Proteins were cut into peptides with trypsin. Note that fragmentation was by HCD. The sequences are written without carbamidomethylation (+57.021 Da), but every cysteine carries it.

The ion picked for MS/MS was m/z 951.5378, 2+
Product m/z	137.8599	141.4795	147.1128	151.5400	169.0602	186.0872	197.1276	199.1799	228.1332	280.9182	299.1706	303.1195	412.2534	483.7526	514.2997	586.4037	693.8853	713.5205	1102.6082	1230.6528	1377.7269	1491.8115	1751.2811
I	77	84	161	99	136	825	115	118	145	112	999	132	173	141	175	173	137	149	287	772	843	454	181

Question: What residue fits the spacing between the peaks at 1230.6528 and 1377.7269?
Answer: The spacing of 147.0741 matches phenylalanine (F), whose residue mass is 147.0684.

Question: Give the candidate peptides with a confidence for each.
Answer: GQLLIFGATNWDLIGRK
Confidence: confident

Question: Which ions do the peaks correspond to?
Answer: 147.11 (y(1)); 586.40 (y(5)); 1102.61 (y(9)); 1230.65 (y(11)); 1377.73 (y(12)); 186.09 (b(2)); 299.17 (b(3)); 412.25 (b(4)); 169.06 (b(2)-17)

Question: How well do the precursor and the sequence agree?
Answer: With a calculated m/z of 951.5334, the error comes to +4.6 ppm.

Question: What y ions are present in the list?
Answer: y1, y5, y9, y11 and y12.